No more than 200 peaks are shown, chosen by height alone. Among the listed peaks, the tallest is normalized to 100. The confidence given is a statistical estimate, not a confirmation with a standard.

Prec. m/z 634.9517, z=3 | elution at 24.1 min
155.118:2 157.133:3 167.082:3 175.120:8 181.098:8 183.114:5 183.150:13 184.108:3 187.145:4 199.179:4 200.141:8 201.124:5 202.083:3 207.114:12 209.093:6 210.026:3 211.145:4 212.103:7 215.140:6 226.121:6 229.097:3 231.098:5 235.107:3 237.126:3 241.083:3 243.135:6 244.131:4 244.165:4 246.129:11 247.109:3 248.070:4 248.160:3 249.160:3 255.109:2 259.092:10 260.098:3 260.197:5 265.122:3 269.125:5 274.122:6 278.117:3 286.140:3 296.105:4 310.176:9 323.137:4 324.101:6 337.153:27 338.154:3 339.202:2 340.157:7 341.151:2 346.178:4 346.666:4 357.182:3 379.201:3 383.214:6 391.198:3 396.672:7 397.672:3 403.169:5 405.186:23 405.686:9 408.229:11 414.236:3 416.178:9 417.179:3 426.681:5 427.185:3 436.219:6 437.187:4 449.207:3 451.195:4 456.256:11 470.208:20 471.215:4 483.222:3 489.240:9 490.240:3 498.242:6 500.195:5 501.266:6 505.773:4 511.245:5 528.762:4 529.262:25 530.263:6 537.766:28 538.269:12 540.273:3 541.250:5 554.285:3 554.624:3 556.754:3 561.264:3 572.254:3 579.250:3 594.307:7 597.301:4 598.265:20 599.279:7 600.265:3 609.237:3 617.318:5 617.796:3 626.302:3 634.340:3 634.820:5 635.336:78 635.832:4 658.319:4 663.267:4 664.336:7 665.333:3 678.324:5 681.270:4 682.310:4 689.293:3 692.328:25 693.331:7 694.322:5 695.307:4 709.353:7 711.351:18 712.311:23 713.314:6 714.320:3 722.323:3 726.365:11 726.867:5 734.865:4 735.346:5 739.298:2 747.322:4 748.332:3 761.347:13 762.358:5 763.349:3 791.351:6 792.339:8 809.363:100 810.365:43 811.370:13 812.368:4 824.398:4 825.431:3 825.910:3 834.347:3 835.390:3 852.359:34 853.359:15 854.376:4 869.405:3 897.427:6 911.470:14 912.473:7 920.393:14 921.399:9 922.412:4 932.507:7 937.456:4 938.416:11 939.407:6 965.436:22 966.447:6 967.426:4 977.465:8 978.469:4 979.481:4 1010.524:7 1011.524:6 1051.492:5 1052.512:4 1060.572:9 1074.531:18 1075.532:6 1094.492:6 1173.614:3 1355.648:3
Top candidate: DKGDIYC(cam)IEPNGAC(cam)YK
How sure: 0.99
PTMs: carbamidomethylation on C7 and carbamidomethylation on C14 | Chemical formula: C81H123N21O28S2 | Theoretical neutral mass: 1901.8288 Da | Explained intensity: 46% | Bond coverage: 12 of 15 | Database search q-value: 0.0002 | Residues the ladder does not order: D1-K2, G3-D4, Y15-K16
Peak identities: 184.108 (PN-CO internal), 212.103 (PN internal), 215.140 (IE-CO internal), 226.121 (b2-H2O), 243.135 (IE internal), 244.131 (b2), 246.129 (C(cam)I-CO internal), 269.125 (PNG internal), 274.122 (C(cam)I internal), 286.140 (GDI internal), 296.105 (YC(cam)-CO internal), 310.176 (y2), 324.101 (YC(cam) internal), 346.666 (b6(2+)), 396.672 (y7-NH3(2+)), 403.169 (C(cam)IE internal), 405.186 (y7(2+)), 405.686 (y7(2+) isotope), 414.236 (KGDI internal), 416.178 (b4), 417.179 (b4 isotope), 426.681 (b7(2+)), 427.185 (b7(2+) isotope), 437.187 (IYC(cam) internal), 449.207 (GDIY internal), 470.208 (y3), 471.215 (y3 isotope), 483.222 (b8(2+)), 500.195 (PNGAC(cam) internal), 501.266 (a5), 511.245 (b5-H2O), 529.262 (b5), 530.263 (b5 isotope), 541.250 (y4), 598.265 (y5), 664.336 (a6), 692.328 (b6), 693.331 (b6 isotope), 712.311 (y6), 713.314 (y6 isotope), 714.320 (y6 2nd isotope), 735.346 (y12-H2O(2+)), 792.339 (y7-NH3), 809.363 (y7), 810.365 (y7 isotope), 811.370 (y7 2nd isotope), 812.368 (y7 3rd isotope), 834.347 (b7-H2O), 852.359 (b7), 853.359 (b7 isotope), 920.393 (y8-H2O), 921.399 (y8-H2O isotope), 938.416 (y8), 965.436 (b8), 966.447 (b8 isotope), 1051.492 (y9), 1094.492 (b9)

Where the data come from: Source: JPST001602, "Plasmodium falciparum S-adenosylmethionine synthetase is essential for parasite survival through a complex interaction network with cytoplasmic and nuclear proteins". The proteins were cleaved with trypsin. The fragments were produced by HCD.